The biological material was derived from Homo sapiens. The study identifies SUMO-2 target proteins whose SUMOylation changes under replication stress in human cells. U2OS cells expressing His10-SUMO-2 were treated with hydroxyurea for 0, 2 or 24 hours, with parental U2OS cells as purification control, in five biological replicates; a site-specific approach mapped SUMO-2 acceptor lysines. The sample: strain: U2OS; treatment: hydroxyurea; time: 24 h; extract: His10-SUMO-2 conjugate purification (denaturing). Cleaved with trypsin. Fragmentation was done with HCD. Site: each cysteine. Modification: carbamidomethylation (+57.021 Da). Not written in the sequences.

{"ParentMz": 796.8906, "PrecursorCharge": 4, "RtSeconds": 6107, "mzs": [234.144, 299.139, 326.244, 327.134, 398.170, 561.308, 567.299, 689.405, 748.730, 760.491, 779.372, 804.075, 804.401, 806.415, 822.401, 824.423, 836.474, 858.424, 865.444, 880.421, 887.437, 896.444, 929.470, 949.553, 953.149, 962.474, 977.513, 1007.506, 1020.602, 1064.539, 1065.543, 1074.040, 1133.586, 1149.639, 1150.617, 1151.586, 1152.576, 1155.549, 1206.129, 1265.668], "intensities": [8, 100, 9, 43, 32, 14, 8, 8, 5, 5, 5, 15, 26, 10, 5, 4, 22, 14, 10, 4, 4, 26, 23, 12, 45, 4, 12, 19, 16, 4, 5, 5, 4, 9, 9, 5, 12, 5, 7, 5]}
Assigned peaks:
- y2, 234.144
- a2, 299.139
- b2, 327.134
- b3, 398.170
- y5, 561.308
- y6, 689.405
- y21+++, 804.075
- y14++, 822.401
- y7, 836.474
- y22+++, 858.424
- y23+++, 896.444
- y24+++, 929.470
- y8, 949.553
- y25+++, 953.149
- y26+++, 1007.506
- y9, 1020.602
- y10, 1149.639
Call: YYAVNYPLRDGIDDESYEAIFKPVMSK selected as M+1, fairly confident, 90%
Formula: C146H215N33O45S; Intensity explained: 71%; Protein: Histone deacetylase 1 (HDAC1, Q13547); Protein's organism: Homo sapiens; Measured neutral mass: 3183.533 Da (M+1 peak); Residues the ladder does not order: P7-D13, D14-Y17, P23-M25, S26-K27